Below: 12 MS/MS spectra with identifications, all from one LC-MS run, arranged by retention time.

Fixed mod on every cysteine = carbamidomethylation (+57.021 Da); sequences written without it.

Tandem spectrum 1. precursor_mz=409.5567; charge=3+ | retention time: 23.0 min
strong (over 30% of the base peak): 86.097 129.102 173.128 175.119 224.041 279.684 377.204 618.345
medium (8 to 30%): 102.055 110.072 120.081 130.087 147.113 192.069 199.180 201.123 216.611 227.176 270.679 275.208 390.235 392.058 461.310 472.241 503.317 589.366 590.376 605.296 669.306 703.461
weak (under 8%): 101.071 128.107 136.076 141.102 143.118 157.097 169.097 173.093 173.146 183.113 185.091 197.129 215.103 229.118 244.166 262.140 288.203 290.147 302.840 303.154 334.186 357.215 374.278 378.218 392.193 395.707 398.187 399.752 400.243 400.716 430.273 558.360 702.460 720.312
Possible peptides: {"M(ox)LHVGDPSVKK": "secure"}
Elemental formula: C53H91N15O16S | Error: -0.5 ppm | Bonds covered: 6 of 10 | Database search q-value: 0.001 | Protein: Plakophilin-2 (Pkp2, Q9CQ73) | Position in protein: 651-661
Assignments: 129.102 is y1-H2O; 86.097 is imm(L/I); 279.684 is y5++; 147.113 is y1; 110.072 is imm(H); 130.087 is y1-NH3; 461.310 is y4; 270.679 is y5-H2O++; 275.208 is y2; 669.306 is b6; 558.360 is y5; 334.186 is b3-CH4SO; 197.129 is b2-CH4SO; 374.278 is y3; 398.187 is b3

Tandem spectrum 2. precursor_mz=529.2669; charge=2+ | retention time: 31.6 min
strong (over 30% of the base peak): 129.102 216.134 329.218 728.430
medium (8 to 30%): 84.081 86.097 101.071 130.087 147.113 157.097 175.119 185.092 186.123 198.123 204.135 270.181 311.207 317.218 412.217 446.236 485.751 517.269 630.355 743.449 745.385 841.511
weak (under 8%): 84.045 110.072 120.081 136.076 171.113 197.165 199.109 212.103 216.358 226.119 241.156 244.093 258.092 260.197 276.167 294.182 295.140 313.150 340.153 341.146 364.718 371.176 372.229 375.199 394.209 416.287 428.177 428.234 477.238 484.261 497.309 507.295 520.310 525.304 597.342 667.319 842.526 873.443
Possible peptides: {"SPQDLAAAER": "secure"}
Elemental formula: C43H72N14O17 | Error: -0.7 ppm | Bonds covered: 8 of 9 | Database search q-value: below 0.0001 | Protein: Lactase/phlorizin hydrolase (Lct, F8VPT3) | Position in protein: 615-624
Assignments: 86.097 is imm(L/I); 485.751 is y9++; 157.097 is a2; 517.269 is y5; 745.385 is y7; 185.092 is b2; 446.236 is y4; 175.119 is y1; 101.071 is imm(Q); 630.355 is y6; 313.150 is b3; 873.443 is y8; 84.045 is imm(E-H2O); 295.140 is b3-H2O; 341.146 is internal-PQD; 375.199 is y3; 428.177 is b4; 477.238 is y9-NH3++

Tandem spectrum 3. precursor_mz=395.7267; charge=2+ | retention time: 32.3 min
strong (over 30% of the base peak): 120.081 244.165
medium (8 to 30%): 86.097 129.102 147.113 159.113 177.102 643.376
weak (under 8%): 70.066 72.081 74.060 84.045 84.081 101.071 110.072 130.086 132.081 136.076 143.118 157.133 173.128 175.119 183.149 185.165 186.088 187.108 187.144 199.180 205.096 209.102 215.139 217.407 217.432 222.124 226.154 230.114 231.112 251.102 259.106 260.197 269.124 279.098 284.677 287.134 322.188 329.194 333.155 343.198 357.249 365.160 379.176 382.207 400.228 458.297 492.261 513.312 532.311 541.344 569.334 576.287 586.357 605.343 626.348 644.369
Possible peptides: {"FGQTLPK": "secure"}
Elemental formula: C37H59N9O10 | Error: +0.5 ppm | Bonds covered: 6 of 6 | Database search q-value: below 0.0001 | Protein: Diamine oxidase [copper-containing] (Aoc1, Q8JZQ5) | Position in protein: 569-575
Assignments: 120.081 is imm(F); 244.165 is y2; 86.097 is imm(L/I); 643.376 is y6; 129.102 is y1-H2O; 147.113 is y1; 177.102 is a2; 70.066 is imm(P); 205.096 is b2; 84.081 is imm(K-NH3); 226.154 is y2-H2O; 287.134 is internal-GQT; 101.071 is imm(Q); 130.086 is y1-NH3; 269.124 is internal-GQT-H2O; 187.144 is internal-TL-CO; 357.249 is y3; 186.088 is internal-GQ; 284.677 is y5-H2O++; 458.297 is y4; 215.139 is internal-TL; 333.155 is b3; 586.357 is y5; 84.045 is imm(Q-NH3); 569.334 is y5-NH3; 230.114 is internal-QT; 74.060 is imm(T); 322.188 is y6++; 343.198 is internal-QTL; 626.348 is y6-NH3

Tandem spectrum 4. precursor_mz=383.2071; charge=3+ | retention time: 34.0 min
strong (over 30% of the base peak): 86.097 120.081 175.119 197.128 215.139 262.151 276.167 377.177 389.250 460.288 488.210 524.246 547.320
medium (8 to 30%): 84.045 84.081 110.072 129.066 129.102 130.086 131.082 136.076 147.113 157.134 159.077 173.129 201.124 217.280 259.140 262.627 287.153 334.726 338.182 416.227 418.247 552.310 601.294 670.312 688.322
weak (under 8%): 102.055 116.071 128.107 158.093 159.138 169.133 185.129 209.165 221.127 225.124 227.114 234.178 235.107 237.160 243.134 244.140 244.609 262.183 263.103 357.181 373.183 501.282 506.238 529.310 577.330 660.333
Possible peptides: {"SREDLSALTR": "secure"}
Elemental formula: C46H82N16O18 | Error: +0.1 ppm | Bonds covered: 8 of 9 | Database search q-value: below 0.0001 | Protein: Tight junction protein ZO-3 (Tjp3, Q9QXY1) | Position in protein: 584-593
Assignments: 488.210 is b4; 86.097 is imm(L/I); 389.250 is y3; 460.288 is y4; 276.167 is y2; 175.119 is y1; 547.320 is y5; 601.294 is b5; 670.312 is b6-H2O; 259.140 is y2-NH3; 84.045 is imm(E-H2O); 688.322 is b6; 158.093 is y1-NH3; 244.140 is b2; 102.055 is imm(E); 227.114 is b2-NH3; 244.609 is b4++; 660.333 is a6; 529.310 is y5-H2O; 373.183 is b3

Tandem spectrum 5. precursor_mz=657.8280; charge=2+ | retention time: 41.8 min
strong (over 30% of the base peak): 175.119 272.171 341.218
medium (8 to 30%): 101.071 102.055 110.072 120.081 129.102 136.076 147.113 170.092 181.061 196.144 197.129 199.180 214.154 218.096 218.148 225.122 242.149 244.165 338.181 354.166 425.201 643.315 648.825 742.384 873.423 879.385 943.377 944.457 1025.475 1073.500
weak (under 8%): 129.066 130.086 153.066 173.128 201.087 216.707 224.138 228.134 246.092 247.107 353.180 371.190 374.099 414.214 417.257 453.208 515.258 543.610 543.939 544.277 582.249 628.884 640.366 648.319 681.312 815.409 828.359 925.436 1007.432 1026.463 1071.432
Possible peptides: {"QLEAMVQQDPR": "secure"}
Elemental formula: C54H91N17O19S | Error: +1.3 ppm | Bonds covered: 8 of 10 | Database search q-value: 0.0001 | Protein: Trafficking protein particle complex subunit 12 (Trappc12, Q8K2L8) | Position in protein: 738-748
Assignments: 272.171 is y2; 175.119 is y1; 214.154 is a2; 425.201 is b4-NH3; 354.166 is b3-NH3; 873.423 is y7; 643.315 is y5; 742.384 is y6; 944.457 is y8; 1073.500 is y9; 242.149 is b2; 648.825 is precursor-H2O++; 101.071 is a1; 225.122 is b2-NH3; 1025.475 is b9-H2O; 102.055 is imm(E); 224.138 is b2-H2O; 228.134 is internal-VQ; 201.087 is internal-EA; 353.180 is b3-H2O; 1026.463 is b9-NH3; 515.258 is y4; 371.190 is b3
Further peaks fit a co-eluting peptide: NMQDM(ox)VEDYR/2 at m/z 658.77, with 246.092 is b2; 338.181 is y2; 453.208 is y3; 582.249 is y4; 828.359 is y6; 943.377 is y7; 1071.432 is y8

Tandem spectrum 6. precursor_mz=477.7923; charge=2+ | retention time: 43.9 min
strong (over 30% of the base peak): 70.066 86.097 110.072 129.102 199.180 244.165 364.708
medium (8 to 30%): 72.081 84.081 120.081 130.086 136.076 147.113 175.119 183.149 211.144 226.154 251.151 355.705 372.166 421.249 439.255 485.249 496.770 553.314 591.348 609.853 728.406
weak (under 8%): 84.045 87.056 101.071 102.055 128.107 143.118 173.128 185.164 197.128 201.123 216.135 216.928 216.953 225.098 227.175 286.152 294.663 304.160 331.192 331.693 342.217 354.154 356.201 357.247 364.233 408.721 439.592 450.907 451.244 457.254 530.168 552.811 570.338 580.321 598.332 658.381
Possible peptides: {"LLHSFLPK": "secure"}
Elemental formula: C47H75N11O10 | Error: +0.2 ppm | Bonds covered: 6 of 7 | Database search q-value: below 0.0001
Assignments: 86.097 is imm(L/I); 244.165 is y2; 70.066 is imm(P); 364.708 is y6++; 110.072 is imm(H); 129.102 is y1-H2O; 199.180 is a2; 183.149 is internal-LP-CO; 147.113 is y1; 84.081 is imm(K-NH3); 211.144 is internal-LP; 485.249 is internal-LHSF; 226.154 is y2-H2O; 120.081 is imm(F); 130.086 is y1-NH3; 355.705 is y6-H2O++; 591.348 is y5; 728.406 is y6; 421.249 is y7++; 372.166 is internal-HSF; 251.151 is internal-LH; 227.175 is b2; 364.233 is b3; 598.332 is b5; 225.098 is internal-HS; 580.321 is b5-H2O; 570.338 is a5; 357.247 is y3; 354.154 is internal-HSF-H2O

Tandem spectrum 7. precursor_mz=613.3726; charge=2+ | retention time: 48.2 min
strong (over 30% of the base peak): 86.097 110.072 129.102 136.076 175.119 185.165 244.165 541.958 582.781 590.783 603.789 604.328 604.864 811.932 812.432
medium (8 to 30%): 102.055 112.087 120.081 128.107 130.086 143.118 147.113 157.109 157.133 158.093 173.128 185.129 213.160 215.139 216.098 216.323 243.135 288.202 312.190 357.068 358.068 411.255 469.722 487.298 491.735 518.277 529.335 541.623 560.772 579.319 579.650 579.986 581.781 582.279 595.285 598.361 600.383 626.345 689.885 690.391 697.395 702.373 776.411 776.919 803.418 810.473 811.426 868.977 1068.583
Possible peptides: {"RELAQVLLQR": "probable"}
Elemental formula: C53H96N18O15 | Error: +0.3 ppm | Bonds covered: 3 of 9 | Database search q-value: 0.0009 | Protein: Methylmalonic aciduria type A homolog, mitochondrial (Mmaa, Q8C7H1) | Position in protein: 113-122
Assignments: 86.097 is imm(L/I); 175.119 is y1; 604.864 is precursor-NH3++; 157.109 is y1-H2O; 158.093 is y1-NH3; 112.087 is imm(R-NH3); 810.473 is b7; 697.395 is b6; 102.055 is imm(E)

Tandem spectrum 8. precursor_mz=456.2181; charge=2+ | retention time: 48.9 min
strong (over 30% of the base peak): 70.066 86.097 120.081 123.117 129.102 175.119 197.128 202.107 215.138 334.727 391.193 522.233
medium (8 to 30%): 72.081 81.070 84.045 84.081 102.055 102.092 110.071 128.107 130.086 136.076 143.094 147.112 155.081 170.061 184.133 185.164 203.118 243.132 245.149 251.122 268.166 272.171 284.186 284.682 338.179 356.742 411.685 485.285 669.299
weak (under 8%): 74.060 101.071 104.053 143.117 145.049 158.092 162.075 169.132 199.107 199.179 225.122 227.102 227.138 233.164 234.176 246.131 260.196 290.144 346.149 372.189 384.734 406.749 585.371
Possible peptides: {"ELFMTDR": "probable"}
Elemental formula: C39H62N10O13S | Error: -0.2 ppm | Bonds covered: 5 of 6 | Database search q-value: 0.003 | Protein: Harmonin (Ush1c, Q9ES64) | Position in protein: 295-301
Assignments: 120.081 is imm(F); 86.097 is imm(L/I); 215.138 is a2; 391.193 is y3; 175.119 is y1; 522.233 is y4; 669.299 is y5; 84.045 is imm(E-H2O); 243.132 is b2; 102.055 is a1; 372.189 is b3-H2O; 290.144 is y2; 225.122 is b2-H2O; 104.053 is imm(M); 158.092 is y1-NH3; 74.060 is imm(T)

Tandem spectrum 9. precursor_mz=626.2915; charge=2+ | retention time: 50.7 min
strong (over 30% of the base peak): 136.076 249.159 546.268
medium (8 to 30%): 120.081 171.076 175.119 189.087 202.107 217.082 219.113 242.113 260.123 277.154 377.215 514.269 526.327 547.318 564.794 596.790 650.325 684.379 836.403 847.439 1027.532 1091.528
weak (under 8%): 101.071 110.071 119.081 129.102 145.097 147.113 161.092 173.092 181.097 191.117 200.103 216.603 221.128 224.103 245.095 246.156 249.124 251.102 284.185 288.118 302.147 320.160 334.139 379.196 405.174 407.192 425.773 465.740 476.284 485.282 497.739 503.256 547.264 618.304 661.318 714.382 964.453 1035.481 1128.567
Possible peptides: {"SEAQWFQEAR": "secure"}
Elemental formula: C55H78N16O18 | Error: +0.4 ppm | Bonds covered: 7 of 9 | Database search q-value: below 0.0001
Assignments: 120.081 is imm(F); 175.119 is y1; 836.403 is y6; 217.082 is b2; 189.087 is a2; 650.325 is y5; 260.123 is a3; 101.071 is imm(Q); 503.256 is y4; 288.118 is b3; 246.156 is y2; 964.453 is y7
Further peaks fit a co-eluting peptide: IYSTAFTPM(ox)YHAVTTR/3 at m/z 625.64, with 277.154 is b2; 377.215 is y3; 476.284 is y4; 547.318 is y5; 684.379 is y6; 847.439 is y7; 1091.528 is y9

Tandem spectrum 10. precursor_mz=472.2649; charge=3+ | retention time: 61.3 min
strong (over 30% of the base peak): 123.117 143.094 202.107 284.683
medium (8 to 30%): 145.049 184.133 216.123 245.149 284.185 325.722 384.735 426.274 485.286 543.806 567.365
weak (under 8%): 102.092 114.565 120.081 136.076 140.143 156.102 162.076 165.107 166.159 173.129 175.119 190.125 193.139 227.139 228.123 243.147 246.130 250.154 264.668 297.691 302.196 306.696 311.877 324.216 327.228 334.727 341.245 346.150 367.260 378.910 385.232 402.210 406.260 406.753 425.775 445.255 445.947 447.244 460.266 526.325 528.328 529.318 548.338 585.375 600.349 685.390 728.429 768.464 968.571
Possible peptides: {"GGTLLREDLWVR": "probable"}
Elemental formula: C63H103N19O18 | Error: +0.0 ppm | Bonds covered: 4 of 11 | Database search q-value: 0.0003 | Protein: N-acetylglucosamine-6-phosphate deacetylase (Amdhd2, Q8JZV7) | Position in protein: 23-34
Assignments: 543.806 is y8++; 600.349 is y9++; 175.119 is y1; 460.266 is y3

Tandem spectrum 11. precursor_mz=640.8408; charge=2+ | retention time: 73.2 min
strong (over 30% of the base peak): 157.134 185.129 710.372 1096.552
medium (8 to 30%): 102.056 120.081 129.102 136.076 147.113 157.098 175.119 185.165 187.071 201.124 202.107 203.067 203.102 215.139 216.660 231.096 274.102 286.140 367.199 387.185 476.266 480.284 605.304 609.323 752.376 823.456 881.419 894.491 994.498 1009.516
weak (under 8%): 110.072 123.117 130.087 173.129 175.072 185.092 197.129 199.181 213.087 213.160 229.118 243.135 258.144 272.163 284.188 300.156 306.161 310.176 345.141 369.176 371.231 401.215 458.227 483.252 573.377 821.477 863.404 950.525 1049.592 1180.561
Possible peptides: {"ALSDALTELGYK": "secure"}
Elemental formula: C57H93N13O20 | Error: +0.8 ppm | Bonds covered: 10 of 11 | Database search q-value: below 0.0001 | Protein: Serine hydroxymethyltransferase, cytosolic (Shmt1, P50431) | Position in protein: 331-342
Assignments: 157.134 is a2; 185.129 is b2; 1096.552 is y10; 710.372 is y6; 823.456 is y7; 894.491 is y8; 129.102 is y1-H2O; 480.284 is y4; 367.199 is y3; 231.096 is internal-TE; 136.076 is imm(Y); 1009.516 is y9; 274.102 is internal-SDA; 147.113 is y1; 203.102 is internal-TE-CO; 201.124 is internal-LS; 187.071 is internal-DA; 609.323 is y5; 203.067 is internal-SD; 387.185 is b4; 215.139 is internal-LT; 102.056 is imm(E); 197.129 is internal-LT-H2O; 300.156 is internal-DAL; 272.163 is b3; 130.087 is y1-NH3; 458.227 is b5; 369.176 is b4-H2O; 243.135 is internal-EL; 310.176 is y2; 173.129 is internal-LS-CO; 175.072 is internal-SD-CO; 213.087 is internal-TE-H2O
Further peaks fit a co-eluting peptide: VGEIEFEGLMR/2 at m/z 640.32, with 157.098 is b2; 175.119 is y1; 286.140 is b3; 306.161 is y2; 476.266 is y4; 605.304 is y5; 752.376 is y6; 881.419 is y7; 994.498 is y8; 1180.561 is y10

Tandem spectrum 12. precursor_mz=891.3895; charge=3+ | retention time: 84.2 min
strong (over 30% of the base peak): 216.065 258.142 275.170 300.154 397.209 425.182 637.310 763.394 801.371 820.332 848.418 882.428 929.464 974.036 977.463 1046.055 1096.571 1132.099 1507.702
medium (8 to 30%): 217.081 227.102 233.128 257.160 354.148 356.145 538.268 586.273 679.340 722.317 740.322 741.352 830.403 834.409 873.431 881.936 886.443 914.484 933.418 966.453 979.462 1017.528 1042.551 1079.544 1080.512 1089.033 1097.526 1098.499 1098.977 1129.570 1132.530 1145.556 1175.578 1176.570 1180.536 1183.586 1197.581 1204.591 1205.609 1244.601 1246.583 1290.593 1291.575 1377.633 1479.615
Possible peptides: {"TDPYSCSLSHFSPTDPGWPSFMR": "probable"}
Elemental formula: C119H166N30O37S2 | Error: -0.2 ppm | Bonds covered: 7 of 22 | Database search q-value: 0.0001 | Protein: FAD synthase (Flad1, Q8R123) | Position in protein: 396-418
Assignments: 977.463 is y8; 637.310 is y5; 740.322 is b13++; 1290.593 is y11; 1098.499 is y19++; 1479.615 is b13; 1377.633 is y12; 966.453 is y17-NH3++; 217.081 is b2

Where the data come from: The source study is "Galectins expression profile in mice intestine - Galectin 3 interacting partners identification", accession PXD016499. This one is from Mus musculus. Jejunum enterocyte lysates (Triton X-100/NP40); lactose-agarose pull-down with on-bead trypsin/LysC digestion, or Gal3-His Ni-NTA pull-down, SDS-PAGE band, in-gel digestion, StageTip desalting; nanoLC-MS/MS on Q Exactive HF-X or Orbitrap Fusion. The sample: strain: C57BL/6; material: jejunum enterocytes. Peptides were generated by digestion with trypsin. Fragmentation technique: HCD.